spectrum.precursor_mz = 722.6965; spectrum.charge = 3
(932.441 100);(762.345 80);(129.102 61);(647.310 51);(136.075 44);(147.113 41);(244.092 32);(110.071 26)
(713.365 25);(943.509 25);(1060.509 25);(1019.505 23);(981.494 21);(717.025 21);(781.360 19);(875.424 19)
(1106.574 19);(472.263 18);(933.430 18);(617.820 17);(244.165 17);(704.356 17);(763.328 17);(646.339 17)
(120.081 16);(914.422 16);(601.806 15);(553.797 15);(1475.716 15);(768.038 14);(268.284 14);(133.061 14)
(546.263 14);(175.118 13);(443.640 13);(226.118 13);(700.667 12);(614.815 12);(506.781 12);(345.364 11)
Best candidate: KTERLEVSYQGLDTENQR 0.99
Elemental formula: C90H148N28O34
Calculated monoisotopic mass: 2165.0713 Da
Precursor error: -1.7 ppm
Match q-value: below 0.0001
From protein: Girdin (Ccdc88a, Q5SNZ0)
Species: Mus musculus
Residues whose order the peaks leave open: T2-S8, E15-Q17
Ion assignments: 136.075 -> imm. Y; 175.118 -> y1; 244.092 -> int(EN); 472.263 -> b8 2+; 546.263 -> y4; 553.797 -> b9 2+; 617.820 -> b10 2+; 646.339 -> b11 2+; 647.310 -> y5; 717.025 -> precursor-NH3 3+; 762.345 -> y6; 875.424 -> y7; 914.422 -> y8-H2O; 932.441 -> y8; 943.509 -> b8; 1019.505 -> y17 2+; 1060.509 -> y9; 1106.574 -> b9

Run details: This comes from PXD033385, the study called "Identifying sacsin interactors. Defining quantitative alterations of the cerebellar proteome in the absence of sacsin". Organisms in this study: Homo sapiens and Mus musculus. The sample: strain: C57BL/6; material: cerebellum; genotype: wild type; extract: whole tissue lysate (8 M urea); method: Orbitrap Exploris 480. The digesting enzyme was trypsin. MS/MS fragmentation: HCD.